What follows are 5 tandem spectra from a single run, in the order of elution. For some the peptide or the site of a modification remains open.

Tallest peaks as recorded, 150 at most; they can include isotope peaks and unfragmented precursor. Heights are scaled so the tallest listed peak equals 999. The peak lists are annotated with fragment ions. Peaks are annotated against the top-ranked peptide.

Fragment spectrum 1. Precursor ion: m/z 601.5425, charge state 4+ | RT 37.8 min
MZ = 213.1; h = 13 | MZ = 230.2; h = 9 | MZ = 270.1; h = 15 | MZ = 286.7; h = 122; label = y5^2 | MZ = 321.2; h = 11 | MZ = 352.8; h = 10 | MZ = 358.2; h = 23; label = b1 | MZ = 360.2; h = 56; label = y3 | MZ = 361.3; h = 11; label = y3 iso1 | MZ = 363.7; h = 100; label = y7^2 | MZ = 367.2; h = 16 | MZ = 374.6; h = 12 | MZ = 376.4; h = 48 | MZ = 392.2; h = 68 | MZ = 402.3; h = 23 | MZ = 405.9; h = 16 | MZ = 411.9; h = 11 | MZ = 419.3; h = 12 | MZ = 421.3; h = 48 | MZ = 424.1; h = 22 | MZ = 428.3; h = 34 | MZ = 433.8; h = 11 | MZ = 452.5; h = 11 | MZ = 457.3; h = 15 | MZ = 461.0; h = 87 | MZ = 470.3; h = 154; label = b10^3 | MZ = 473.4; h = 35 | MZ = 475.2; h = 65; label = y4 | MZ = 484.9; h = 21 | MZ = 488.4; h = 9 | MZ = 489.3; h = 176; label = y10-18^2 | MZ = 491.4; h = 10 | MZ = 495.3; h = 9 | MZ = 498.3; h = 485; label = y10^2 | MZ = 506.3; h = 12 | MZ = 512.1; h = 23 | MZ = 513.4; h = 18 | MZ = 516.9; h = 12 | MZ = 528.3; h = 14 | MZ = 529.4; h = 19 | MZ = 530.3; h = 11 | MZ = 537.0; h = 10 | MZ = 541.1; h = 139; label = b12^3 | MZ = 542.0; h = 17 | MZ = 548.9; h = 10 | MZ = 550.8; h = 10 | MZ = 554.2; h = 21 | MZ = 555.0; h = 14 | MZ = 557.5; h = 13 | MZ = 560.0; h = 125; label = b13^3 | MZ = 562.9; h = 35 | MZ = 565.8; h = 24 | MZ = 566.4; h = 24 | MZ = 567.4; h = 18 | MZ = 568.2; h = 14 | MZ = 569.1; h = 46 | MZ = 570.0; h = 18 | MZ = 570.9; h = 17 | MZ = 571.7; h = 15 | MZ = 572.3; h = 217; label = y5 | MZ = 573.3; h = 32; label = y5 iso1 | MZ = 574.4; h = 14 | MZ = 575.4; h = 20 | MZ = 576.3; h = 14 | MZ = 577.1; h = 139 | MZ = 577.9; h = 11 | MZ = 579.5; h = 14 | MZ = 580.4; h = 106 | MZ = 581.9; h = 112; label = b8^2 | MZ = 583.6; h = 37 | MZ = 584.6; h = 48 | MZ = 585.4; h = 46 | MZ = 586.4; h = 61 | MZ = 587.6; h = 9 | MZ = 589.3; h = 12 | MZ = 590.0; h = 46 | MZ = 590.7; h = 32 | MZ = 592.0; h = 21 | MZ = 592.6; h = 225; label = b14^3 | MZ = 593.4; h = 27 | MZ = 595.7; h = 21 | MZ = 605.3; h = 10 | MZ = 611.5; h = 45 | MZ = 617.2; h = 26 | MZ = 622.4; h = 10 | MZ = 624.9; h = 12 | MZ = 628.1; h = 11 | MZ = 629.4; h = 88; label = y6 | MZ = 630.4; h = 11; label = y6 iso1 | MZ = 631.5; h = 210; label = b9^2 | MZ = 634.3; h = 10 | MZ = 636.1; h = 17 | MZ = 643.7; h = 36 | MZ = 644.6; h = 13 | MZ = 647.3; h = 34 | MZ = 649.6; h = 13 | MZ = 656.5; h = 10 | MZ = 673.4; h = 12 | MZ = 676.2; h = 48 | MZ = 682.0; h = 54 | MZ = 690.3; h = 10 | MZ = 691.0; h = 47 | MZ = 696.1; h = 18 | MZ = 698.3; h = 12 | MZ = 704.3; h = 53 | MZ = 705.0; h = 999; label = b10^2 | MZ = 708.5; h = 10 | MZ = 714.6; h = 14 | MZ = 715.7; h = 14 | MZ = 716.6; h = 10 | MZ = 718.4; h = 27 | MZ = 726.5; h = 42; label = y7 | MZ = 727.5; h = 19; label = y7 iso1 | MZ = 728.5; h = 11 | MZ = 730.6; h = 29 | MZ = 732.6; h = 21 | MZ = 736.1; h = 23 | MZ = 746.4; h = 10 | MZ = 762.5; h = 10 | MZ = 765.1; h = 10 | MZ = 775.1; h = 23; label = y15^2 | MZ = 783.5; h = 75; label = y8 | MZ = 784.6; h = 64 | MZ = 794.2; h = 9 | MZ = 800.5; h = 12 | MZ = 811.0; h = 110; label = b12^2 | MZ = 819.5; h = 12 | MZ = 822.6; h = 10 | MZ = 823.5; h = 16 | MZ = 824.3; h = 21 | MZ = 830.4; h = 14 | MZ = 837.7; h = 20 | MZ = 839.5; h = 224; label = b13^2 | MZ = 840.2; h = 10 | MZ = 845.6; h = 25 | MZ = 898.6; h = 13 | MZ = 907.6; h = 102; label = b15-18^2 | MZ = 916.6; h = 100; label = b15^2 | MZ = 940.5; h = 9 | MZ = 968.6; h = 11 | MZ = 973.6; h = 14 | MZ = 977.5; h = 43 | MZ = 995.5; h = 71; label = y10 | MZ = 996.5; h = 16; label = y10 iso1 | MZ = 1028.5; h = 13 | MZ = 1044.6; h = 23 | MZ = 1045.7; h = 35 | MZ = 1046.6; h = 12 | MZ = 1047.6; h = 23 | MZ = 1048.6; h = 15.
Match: (tmt)-QC(cam)EAHLGHVFPDGPGPN(deam)GQR
Match confidence: 95%
Mods: a TMT 6/10/11-plex tag on the N-terminus, carbamidomethylation on C2 and deamidation on N17
Precursor mass error: +0.8 ppm
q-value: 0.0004

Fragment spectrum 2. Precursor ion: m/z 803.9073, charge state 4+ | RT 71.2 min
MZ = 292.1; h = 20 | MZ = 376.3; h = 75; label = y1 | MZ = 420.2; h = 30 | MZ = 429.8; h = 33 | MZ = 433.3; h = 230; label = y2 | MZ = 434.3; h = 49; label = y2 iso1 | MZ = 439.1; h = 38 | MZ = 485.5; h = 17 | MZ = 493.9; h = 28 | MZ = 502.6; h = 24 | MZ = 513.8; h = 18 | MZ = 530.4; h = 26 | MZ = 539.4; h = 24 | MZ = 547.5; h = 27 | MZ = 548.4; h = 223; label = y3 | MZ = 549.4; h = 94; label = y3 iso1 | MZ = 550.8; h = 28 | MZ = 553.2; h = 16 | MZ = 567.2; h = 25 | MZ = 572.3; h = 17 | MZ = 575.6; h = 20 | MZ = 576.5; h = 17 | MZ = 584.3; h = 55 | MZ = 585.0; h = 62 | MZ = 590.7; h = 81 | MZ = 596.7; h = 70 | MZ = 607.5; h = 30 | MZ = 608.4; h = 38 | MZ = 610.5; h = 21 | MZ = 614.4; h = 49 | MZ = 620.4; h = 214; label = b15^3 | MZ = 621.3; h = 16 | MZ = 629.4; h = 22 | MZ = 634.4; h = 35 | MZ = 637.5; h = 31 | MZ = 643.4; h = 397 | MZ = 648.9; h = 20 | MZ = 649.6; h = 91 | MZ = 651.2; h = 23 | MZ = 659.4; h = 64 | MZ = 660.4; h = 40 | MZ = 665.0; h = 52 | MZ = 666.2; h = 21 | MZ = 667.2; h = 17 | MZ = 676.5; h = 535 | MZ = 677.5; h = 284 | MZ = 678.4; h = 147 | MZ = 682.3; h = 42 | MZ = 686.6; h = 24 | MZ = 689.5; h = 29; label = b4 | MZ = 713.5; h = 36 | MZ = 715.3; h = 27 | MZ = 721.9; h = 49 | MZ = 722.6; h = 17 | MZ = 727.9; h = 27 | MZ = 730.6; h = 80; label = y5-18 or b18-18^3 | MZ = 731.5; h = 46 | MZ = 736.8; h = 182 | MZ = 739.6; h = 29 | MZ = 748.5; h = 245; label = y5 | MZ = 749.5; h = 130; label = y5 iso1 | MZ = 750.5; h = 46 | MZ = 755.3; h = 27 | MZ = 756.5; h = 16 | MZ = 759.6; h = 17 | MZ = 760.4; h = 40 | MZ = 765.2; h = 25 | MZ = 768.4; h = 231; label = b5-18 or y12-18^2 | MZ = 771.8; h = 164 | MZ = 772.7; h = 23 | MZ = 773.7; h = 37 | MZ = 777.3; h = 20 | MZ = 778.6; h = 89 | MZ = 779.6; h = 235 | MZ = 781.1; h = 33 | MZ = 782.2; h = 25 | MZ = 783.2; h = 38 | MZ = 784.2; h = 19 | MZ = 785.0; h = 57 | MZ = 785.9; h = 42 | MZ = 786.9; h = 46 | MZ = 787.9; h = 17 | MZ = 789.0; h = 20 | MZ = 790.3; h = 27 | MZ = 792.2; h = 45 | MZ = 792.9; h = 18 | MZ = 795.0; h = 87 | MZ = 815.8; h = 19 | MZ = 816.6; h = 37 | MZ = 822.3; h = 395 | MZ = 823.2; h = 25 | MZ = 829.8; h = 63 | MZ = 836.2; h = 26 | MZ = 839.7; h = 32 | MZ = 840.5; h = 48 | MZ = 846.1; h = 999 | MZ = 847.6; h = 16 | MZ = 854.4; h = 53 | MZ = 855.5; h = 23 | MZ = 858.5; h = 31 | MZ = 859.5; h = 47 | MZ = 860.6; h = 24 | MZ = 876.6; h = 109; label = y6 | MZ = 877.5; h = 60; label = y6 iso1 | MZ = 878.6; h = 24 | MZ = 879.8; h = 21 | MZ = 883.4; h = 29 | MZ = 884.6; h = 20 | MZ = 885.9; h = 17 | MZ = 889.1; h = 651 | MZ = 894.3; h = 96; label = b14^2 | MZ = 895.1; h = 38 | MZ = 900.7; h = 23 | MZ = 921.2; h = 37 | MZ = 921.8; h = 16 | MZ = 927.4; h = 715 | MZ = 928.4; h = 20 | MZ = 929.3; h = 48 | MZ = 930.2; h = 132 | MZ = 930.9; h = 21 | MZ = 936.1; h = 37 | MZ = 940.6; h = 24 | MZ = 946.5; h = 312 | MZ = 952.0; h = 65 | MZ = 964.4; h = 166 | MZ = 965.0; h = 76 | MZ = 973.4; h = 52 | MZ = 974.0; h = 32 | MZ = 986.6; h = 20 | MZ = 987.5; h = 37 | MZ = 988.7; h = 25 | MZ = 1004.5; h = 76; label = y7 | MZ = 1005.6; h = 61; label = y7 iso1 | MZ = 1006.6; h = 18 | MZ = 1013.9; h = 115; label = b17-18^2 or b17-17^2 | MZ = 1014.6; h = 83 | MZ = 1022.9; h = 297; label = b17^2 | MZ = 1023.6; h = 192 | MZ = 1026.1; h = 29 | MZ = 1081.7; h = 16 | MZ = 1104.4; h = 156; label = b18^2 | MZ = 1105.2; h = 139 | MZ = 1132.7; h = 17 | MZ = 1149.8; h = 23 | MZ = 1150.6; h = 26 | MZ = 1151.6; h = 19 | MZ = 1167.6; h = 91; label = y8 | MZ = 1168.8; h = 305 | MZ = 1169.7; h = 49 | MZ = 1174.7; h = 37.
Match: (tmt)-QHGHPQWLSAGQTEASVYQQAEDGK(tmt) via the M+2 peak
Match confidence: 75%
Close rivals: (tmt)-Q(deam)HGHPQWLSAGQTEASVYQQAEDGK(tmt) via the M+1 peak - 10%; (tmt)-QHGHPQWLSAGQ(deam)TEASVYQQAEDGK(tmt) via the M+1 peak - 5%

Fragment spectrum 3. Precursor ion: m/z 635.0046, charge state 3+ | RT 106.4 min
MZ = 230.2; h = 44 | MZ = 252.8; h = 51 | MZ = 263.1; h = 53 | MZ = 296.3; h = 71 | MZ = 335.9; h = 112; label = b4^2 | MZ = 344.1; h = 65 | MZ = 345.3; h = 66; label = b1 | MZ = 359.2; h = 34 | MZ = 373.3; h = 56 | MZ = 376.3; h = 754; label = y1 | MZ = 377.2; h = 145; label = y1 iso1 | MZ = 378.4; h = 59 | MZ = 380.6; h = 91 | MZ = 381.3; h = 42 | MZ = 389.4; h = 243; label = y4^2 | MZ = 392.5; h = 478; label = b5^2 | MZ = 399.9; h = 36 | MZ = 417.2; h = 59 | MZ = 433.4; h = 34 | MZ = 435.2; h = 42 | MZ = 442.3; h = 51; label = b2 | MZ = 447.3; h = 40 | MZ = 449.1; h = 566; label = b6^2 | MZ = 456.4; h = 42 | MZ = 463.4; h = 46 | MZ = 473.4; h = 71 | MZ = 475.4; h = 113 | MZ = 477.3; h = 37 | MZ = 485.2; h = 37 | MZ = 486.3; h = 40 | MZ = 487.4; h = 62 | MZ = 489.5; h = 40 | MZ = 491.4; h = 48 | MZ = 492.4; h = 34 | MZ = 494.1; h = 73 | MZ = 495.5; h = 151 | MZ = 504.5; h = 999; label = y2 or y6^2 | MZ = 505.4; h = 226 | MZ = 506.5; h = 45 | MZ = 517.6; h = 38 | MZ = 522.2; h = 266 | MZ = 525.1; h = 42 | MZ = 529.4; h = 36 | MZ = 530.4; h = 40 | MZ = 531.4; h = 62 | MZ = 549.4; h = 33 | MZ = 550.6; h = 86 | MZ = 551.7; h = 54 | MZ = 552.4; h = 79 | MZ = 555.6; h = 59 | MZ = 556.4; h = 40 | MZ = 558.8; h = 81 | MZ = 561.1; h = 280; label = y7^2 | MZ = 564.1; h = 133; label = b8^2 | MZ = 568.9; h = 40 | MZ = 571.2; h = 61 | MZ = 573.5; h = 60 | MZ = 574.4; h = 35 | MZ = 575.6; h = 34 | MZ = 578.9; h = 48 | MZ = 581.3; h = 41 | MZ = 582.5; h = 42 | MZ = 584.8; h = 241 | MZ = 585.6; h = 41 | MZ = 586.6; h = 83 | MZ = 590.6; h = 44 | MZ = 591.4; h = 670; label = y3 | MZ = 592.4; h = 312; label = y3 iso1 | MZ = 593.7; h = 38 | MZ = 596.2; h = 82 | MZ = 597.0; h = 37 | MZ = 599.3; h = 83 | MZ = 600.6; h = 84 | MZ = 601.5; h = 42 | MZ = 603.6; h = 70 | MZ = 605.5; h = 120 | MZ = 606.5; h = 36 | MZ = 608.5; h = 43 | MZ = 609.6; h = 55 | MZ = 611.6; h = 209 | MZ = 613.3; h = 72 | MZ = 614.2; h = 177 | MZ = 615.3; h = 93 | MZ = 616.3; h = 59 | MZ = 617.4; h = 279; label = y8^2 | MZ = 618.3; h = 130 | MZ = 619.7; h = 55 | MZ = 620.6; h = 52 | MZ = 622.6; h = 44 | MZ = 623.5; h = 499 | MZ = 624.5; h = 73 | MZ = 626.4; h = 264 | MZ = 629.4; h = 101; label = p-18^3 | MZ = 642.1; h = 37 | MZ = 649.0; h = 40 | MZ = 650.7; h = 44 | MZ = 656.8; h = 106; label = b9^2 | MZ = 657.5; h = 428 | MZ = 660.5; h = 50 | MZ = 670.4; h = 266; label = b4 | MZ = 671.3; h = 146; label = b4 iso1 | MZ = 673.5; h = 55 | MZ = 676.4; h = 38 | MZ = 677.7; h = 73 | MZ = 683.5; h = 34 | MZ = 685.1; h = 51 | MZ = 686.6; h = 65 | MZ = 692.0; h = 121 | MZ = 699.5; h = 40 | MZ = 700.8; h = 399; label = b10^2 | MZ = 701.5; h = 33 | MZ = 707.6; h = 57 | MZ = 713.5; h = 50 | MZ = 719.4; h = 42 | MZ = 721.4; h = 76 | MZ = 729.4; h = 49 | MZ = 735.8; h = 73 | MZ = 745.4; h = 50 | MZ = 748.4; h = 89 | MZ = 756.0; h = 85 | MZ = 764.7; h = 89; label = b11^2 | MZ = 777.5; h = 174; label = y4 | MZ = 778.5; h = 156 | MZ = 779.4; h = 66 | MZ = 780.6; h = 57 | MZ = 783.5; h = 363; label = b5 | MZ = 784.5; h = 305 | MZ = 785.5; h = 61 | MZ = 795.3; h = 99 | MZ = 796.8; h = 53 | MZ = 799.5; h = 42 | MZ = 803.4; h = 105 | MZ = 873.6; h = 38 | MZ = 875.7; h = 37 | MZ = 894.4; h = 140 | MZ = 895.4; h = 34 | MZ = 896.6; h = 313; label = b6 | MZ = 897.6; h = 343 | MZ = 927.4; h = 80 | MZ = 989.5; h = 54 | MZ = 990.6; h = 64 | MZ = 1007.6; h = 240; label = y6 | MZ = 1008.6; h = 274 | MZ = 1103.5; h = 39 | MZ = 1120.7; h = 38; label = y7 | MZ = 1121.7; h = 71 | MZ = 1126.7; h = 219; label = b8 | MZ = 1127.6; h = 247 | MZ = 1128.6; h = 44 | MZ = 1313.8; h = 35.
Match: (tmt)-DPNNLLN(deam)DWSQK(tmt)
Match confidence: 90%
Mods: a TMT 6/10/11-plex tag on the N-terminus, deamidation on N7 and a TMT 6/10/11-plex tag on K12
Precursor mass error: +1.6 ppm
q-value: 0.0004

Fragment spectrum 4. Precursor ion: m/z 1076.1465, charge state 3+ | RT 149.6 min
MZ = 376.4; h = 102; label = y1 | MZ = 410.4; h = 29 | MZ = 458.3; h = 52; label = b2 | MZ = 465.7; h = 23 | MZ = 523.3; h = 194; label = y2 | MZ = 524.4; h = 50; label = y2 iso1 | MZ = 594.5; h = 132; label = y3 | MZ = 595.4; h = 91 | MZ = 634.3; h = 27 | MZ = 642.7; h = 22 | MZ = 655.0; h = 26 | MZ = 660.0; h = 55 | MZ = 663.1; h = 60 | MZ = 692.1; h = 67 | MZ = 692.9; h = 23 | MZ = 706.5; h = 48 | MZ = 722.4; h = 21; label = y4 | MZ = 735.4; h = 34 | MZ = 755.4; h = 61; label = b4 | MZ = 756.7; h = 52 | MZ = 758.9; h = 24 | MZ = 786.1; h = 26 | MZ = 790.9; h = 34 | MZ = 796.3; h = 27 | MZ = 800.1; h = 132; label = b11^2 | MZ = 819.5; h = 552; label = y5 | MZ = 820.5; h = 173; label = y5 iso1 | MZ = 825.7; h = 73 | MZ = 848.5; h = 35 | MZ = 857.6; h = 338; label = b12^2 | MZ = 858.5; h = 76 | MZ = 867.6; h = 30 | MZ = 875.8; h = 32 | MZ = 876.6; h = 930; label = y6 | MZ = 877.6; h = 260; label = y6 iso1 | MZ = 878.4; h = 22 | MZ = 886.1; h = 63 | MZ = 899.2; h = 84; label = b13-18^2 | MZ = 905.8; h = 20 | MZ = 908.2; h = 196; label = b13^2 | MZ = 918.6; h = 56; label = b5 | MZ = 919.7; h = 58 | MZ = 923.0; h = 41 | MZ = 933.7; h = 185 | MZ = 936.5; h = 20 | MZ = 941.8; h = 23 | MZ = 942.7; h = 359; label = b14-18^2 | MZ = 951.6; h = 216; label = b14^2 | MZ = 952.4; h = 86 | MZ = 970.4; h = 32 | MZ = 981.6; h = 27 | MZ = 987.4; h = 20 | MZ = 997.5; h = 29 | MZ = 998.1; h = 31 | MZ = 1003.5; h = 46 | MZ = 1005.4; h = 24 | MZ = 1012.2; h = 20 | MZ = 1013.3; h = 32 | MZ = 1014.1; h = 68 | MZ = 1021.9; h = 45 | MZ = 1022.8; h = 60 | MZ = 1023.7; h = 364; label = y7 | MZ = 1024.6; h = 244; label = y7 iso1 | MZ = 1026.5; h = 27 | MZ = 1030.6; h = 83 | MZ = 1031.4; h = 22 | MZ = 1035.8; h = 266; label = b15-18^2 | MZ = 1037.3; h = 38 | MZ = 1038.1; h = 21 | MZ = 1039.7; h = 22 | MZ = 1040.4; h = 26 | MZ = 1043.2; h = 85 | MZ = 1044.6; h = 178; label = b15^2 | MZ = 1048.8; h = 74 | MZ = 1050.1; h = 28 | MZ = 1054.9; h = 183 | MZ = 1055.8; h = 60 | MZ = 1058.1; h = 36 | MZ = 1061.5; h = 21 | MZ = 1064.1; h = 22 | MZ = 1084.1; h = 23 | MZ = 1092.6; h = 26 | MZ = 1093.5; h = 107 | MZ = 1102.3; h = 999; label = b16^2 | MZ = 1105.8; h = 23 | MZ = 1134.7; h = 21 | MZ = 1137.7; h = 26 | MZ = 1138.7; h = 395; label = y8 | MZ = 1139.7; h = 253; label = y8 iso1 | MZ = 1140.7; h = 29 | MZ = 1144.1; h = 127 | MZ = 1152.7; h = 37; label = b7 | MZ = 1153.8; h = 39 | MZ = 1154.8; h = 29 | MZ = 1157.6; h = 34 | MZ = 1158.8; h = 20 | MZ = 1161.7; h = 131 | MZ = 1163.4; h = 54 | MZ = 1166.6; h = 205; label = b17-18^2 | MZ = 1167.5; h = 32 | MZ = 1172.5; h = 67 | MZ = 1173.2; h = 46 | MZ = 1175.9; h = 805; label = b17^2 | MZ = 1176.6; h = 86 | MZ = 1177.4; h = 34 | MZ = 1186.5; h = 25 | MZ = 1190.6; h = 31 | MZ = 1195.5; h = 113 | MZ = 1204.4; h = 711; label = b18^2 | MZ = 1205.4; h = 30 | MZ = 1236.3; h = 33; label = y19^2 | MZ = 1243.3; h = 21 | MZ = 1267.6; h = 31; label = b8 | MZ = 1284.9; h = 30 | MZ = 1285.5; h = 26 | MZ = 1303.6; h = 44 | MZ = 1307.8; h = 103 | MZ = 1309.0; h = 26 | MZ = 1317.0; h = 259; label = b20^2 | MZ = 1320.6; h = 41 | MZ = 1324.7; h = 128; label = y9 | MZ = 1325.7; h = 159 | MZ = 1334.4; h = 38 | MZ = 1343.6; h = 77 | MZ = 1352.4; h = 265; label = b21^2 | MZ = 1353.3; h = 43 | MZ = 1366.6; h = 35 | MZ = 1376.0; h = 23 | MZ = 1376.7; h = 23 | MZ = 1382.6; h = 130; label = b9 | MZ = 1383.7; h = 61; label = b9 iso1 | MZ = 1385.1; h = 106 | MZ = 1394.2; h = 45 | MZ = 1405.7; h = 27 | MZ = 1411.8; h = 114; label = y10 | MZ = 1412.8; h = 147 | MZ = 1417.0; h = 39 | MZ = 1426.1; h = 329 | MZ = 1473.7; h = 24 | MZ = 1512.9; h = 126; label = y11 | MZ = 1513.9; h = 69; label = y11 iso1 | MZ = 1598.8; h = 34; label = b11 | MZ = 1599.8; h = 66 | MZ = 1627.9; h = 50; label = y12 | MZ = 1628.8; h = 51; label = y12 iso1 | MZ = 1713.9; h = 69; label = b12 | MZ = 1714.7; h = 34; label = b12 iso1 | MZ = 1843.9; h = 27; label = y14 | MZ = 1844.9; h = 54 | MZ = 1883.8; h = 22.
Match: (tmt)-LDHC(cam)YSM(ox)DDSEDTSWDFGPQAFK(tmt) via the M+1 peak
Match confidence: 99%
Mods: a TMT 6/10/11-plex tag on the N-terminus, carbamidomethylation on C4, oxidation on M7 and a TMT 6/10/11-plex tag on K23
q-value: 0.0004

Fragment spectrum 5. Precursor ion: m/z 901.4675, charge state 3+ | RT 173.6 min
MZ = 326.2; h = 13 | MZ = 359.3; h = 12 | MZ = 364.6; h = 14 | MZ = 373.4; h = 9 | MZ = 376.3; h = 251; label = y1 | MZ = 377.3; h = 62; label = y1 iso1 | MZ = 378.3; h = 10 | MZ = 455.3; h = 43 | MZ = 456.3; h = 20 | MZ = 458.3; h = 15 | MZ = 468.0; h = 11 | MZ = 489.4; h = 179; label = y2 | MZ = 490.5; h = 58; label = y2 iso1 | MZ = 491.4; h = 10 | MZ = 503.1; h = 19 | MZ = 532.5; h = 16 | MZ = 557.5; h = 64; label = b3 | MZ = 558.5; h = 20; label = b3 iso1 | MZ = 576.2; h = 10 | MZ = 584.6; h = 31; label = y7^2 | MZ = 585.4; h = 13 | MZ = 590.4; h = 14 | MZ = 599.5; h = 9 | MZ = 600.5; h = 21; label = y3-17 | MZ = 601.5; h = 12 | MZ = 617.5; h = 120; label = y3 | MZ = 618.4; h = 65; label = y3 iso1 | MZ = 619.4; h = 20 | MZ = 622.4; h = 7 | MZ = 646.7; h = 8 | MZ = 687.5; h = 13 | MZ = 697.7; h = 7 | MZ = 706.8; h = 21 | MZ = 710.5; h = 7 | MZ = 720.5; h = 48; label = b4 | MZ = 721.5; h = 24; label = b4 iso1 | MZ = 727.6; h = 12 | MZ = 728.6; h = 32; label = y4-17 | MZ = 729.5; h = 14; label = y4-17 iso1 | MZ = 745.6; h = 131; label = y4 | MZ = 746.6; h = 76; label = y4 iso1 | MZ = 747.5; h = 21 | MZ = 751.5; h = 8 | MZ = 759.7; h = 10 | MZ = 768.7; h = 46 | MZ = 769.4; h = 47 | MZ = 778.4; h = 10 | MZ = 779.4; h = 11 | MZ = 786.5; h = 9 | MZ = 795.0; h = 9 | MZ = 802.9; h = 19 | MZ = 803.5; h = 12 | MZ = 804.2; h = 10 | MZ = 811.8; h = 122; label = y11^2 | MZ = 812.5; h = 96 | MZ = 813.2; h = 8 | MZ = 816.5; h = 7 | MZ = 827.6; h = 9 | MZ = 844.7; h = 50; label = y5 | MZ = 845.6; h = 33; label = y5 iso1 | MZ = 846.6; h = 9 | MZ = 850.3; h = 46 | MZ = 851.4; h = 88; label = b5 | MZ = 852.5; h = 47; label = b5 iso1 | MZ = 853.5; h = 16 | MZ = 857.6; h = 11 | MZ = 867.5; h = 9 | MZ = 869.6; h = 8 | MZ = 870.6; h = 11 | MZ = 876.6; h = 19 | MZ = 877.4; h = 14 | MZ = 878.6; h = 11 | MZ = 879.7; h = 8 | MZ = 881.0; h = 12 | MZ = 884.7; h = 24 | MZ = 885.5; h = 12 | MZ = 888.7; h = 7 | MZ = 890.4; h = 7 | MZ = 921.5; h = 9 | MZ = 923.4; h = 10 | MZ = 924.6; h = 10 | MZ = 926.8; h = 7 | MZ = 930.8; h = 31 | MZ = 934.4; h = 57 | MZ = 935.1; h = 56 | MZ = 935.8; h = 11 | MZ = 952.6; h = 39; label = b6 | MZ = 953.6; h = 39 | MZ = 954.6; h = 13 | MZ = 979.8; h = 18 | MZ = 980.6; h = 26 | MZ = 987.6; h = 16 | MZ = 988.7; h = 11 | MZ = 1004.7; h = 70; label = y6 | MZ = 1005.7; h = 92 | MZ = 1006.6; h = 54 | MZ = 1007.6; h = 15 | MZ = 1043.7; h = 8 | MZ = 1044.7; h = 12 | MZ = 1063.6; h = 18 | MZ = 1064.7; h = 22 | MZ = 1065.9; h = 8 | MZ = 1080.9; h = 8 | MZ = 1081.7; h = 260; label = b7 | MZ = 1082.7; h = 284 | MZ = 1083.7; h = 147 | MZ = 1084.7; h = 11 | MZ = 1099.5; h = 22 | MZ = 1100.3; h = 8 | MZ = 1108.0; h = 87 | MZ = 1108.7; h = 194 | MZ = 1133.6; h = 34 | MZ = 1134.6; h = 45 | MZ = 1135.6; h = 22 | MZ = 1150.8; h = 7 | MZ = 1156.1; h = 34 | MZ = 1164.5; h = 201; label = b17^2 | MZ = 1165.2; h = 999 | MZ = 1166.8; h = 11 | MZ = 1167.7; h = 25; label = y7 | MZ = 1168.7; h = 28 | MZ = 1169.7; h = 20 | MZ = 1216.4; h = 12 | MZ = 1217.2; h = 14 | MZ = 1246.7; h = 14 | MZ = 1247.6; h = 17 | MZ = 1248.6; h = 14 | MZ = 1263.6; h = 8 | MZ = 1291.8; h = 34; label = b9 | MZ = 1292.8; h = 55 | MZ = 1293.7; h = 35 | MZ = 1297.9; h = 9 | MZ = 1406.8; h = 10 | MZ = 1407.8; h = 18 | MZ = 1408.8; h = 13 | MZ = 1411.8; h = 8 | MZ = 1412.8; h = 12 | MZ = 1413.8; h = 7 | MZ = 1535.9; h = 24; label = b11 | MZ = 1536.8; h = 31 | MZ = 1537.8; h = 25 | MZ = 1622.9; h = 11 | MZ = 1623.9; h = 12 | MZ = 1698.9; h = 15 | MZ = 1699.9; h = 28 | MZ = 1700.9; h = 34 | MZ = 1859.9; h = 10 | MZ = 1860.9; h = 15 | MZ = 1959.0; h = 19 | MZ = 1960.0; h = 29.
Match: (tmt)-EVVYMTEPIDEYC(cam)VQQLK(tmt)
Match confidence: 99%
Mods: a TMT 6/10/11-plex tag on the N-terminus, carbamidomethylation on C13 and a TMT 6/10/11-plex tag on K18
Precursor mass error: +2.1 ppm
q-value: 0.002

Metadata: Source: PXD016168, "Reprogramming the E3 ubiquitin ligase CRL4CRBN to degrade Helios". Species: Homo sapiens. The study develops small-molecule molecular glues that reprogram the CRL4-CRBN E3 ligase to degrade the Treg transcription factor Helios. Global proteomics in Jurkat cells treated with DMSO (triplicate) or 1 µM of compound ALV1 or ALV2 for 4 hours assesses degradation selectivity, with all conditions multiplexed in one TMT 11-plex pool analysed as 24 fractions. The sample: run type: fraction series; strain: Jurkat; material: cells; health: T-cell acute lymphoblastic leukemia cell line; time: 4 hours; tmt channels: vehicle (DMSO) x3, ALV1 1 µM, ALV2 1 µM; fraction: 11. The peptides result from digestion with trypsin. For these measurements the instrument was Orbitrap Fusion Lumos and fragmentation was done by CID. Fragments were measured at unit resolution, so match them within 0.5 m/z.